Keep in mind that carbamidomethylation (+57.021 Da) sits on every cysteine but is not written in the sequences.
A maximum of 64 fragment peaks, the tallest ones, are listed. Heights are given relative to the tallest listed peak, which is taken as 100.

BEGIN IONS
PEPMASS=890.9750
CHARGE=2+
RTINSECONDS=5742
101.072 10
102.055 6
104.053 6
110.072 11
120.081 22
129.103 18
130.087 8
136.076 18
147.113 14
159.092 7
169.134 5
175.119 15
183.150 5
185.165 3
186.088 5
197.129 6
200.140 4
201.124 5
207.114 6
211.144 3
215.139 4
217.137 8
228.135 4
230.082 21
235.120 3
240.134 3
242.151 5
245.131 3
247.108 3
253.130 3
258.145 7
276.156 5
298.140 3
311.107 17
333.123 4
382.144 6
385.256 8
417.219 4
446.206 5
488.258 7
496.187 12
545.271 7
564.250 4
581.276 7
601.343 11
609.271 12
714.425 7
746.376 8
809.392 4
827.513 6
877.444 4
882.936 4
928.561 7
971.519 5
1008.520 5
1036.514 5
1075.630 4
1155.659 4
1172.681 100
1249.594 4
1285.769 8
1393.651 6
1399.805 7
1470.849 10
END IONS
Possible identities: {"YM[+15.9949]ANLPFTLILANQR": "near certain"}
Calculated mass: 1779.9342 Da
Precursor mass error: +0.7 ppm
Matched intensity: 64%
Bond coverage: 12 of 14
Species: Homo sapiens
Ions assigned:
immonium Q: 101.072
immonium M: 104.053
immonium F: 120.081
immonium Y: 136.076
y1: 175.119
LP-CO internal: 183.150
AN internal: 186.088
TL-H2O internal: 197.129
NL-CO internal: 200.140
LP internal: 211.144
TL internal: 215.139
NL internal: 228.135
PF internal: 245.131
b2-CH4SO: 247.108
b2: 311.107
M[+15.9949]AN internal: 333.123
b3: 382.144
y3: 417.219
M[+15.9949]ANL internal: 446.206
y4: 488.258
b4: 496.187
b5-CH4SO: 545.271
a5: 581.276
y5: 601.343
b5: 609.271
y6: 714.425
y7: 827.513
y8: 928.561
y9: 1075.630
y10-NH3: 1155.659
y10: 1172.681
y11: 1285.769
y12: 1399.805
y13: 1470.849

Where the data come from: The sample analysed here came from Homo sapiens. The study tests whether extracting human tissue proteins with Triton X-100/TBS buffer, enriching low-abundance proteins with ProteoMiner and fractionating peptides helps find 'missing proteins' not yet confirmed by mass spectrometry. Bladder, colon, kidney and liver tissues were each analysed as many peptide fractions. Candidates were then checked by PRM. Experimental condition: material: bladder tissue; method: LC-MS/MS, Q Exactive HF. Digestion was done with trypsin. The peptide ions were fragmented by HCD.